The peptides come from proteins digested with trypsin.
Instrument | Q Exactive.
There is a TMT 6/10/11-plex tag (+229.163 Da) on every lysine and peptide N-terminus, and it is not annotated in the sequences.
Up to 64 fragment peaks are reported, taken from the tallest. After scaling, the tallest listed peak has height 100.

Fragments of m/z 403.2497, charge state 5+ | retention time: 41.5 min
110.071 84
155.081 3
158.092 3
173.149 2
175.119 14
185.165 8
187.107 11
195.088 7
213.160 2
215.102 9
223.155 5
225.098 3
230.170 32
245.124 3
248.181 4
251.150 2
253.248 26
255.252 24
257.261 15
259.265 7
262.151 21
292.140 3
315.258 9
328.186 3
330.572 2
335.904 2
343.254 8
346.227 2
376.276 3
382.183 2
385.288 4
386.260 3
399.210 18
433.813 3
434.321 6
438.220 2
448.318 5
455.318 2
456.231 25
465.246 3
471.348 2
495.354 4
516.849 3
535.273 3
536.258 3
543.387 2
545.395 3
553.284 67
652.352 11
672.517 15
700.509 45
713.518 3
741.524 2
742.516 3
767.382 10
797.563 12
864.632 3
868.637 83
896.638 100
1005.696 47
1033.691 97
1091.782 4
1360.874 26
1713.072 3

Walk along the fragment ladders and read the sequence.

Precursor m/z = 403.2497, charge = 5+, neutral mass = 2011.212 Da.

The y ions, taken from the C-terminus, build up from water plus a proton (19.018):
y1 175.119: +156.101 = R
y2 262.151: +87.032 = S
y3 399.210: +137.059 = H
y4 456.231: +57.021 = G
y5 553.284: +97.053 = P
y6 652.352: +99.068 = V
y7 767.382: +115.030 = D
MH+ minus the last y ion: 1244.84 = a gap (residues unknown)

b ions in order from the N-terminus, measured from a proton (1.007):
b1 343.254: +342.247 = L/I with the terminal +229.16
b2 700.509: +357.255 = K(+229.16)
b3 797.563: +97.054 = P
b4 896.638: +99.075 = V
b5 1033.691: +137.053 = H
b? 1360.874: +327.183 = a gap (residues unknown)

Given the precursor mass, the b ion at 1033.691 and the y ion at 767.382 break bonds that are 212.15 apart: a gap, perhaps L/I + V

From these steps alone: LKPVH[212.15 Da]DVPGHSR. Any L could be I.

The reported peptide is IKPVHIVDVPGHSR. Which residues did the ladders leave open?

IV accounts for the 212.15 gap (calc. 212.152).
Whole peptide: calculated 2011.210 Da, measured 2011.212.

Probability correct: 99%
Assigned peaks: 110.07 is imm(H), 155.08 is int. PG, 158.09 is y1-NH3, 175.12 is y1, 185.17 is int. IV-CO, 187.11 is int. VD-CO, 195.09 is int. GH, 213.16 is int. IV, 215.10 is int. VD, 223.16 is int. HI-CO, 225.10 is int. HS, 230.17 is intact tag, 245.12 is y2-NH3, 251.15 is int. HI, 262.15 is y2, 292.14 is int. PGH, 315.26 is a1, 328.19 is int. IVD, 343.25 is b1, 382.18 is y3-NH3, 399.21 is y3, 438.22 is y4-H2O, 455.32 is int. KP, 456.23 is y4, 465.25 is int. HIVD, 535.27 is y5-H2O, 536.26 is y5-NH3, 553.28 is y5, 652.35 is y6, 672.52 is a2, 700.51 is b2, 767.38 is y7, 797.56 is b3, 868.64 is a4, 896.64 is b4, 1005.70 is a5, 1033.69 is b5, 1360.87 is b8